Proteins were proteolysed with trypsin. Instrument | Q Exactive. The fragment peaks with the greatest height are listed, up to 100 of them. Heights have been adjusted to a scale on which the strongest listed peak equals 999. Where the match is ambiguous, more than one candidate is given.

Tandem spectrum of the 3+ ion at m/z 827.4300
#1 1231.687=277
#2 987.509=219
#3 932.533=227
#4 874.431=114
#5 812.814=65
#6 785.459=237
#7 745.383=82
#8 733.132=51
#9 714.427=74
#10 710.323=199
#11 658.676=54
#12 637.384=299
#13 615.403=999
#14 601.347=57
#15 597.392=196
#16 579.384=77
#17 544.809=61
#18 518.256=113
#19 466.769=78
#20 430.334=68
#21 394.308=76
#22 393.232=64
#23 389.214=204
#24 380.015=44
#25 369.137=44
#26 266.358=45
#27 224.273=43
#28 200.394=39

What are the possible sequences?
RSPFLLAFIADMMLENIENQK
P(correct): 0.99

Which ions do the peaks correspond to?
389.21 = y3+, 393.23 = b7++, 466.77 = b8++, 518.26 = y4+, 601.35 = b5+, 714.43 = b6+, 745.38 = y6+, 785.46 = b7+, 874.43 = y7+, 932.53 = b8+, 987.51 = y8+, 1231.69 = b11+

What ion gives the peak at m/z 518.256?
The identity of the m/z 518.256 peak is y4+: the last 4 residues (ENQK), charge 1+.

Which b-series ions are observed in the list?
b5, b6, b7, b8 and b11.